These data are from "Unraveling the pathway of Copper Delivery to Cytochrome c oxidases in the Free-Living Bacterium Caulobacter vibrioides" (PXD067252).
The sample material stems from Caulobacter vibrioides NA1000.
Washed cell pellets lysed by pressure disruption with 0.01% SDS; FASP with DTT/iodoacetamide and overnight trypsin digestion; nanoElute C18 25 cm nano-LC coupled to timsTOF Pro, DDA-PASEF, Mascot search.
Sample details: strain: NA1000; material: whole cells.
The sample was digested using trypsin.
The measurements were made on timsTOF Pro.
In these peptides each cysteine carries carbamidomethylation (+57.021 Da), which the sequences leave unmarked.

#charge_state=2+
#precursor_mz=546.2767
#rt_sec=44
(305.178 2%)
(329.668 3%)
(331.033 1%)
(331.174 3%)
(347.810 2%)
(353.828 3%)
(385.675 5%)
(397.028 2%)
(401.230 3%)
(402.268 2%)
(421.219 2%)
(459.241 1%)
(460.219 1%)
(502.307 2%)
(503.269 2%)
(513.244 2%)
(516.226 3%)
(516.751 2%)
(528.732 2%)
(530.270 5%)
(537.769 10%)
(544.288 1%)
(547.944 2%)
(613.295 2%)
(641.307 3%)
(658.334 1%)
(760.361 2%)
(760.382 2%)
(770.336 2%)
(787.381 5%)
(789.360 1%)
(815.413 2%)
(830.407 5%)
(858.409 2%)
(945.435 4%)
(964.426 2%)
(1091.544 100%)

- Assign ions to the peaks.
  305.178	y3
329.668	b7^2
331.174	b3
385.675	b8-17^2
513.244	b6-17
530.270	b6
537.769	precursor-17^2
641.307	b7-17
658.334	b7
770.336	b8-17
787.381	b8
830.407	y9-18
858.409	b9
945.435	b10
1091.544	precursor

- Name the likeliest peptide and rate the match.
  RSSAGAQEASK
Confidence: 99%

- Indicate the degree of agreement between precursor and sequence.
  Theoretical m/z = 546.2756, thus error = +2.0 ppm.

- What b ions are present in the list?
  b3, b6, b7, b8, b9 and b10.

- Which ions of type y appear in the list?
  y3.

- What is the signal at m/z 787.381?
  m/z 787.381 is identified as b8, representing the first 8 residues (RSSAGAQE), charge 1+.